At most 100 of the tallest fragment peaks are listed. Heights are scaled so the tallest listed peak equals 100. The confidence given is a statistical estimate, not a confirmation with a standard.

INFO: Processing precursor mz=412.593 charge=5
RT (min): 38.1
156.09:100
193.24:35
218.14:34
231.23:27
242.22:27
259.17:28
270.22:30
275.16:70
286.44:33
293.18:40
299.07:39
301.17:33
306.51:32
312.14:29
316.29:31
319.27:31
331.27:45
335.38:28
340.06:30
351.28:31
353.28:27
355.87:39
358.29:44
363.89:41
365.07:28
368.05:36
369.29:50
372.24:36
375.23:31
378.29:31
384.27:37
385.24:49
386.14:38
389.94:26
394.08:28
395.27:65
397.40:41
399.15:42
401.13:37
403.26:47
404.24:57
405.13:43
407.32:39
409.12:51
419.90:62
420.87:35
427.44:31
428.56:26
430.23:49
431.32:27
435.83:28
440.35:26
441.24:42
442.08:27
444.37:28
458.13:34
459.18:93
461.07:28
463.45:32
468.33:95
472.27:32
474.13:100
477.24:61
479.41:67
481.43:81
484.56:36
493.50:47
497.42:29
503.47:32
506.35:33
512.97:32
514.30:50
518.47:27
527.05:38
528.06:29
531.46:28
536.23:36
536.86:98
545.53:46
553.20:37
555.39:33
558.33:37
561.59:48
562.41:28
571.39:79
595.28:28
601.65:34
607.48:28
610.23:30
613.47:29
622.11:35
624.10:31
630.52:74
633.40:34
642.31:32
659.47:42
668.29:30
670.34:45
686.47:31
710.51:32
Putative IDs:
  TGTC[Carbamidomethyl]GYC[Carbamidomethyl]GLQFKQKHHH (high, 99%)
Formula: C88H131N29O25S2
Monoisotopic mass: 2057.9312 Da
Intensity explained: 13%
Bonds covered: 9 of 16
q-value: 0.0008
Source protein: NADH dehydrogenase [ubiquinone] iron-sulfur protein 6, mitochondrial (NDUFS6, A0A6J0TWA4)
Measured neutral mass: 2057.929 Da
Peak assignments:
ion	m/z
y1 +H	156.09
y2 +H	293.18
y3 +H	430.23
y4 +K	558.33
y5 +Q	686.47
y8++ +QFK	545.53
y10++ +GL	630.52
y11++ +C[Carbamidomethyl]	710.51
b5	477.24
y5-H2O	668.29
b3-H2O	242.22

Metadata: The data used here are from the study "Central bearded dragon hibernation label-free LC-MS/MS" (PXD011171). The sample derives from Pogona vitticeps. The digestion used trypsin. Recorded on Orbitrap Fusion Lumos. Expect fragment mass errors of up to 0.5 m/z.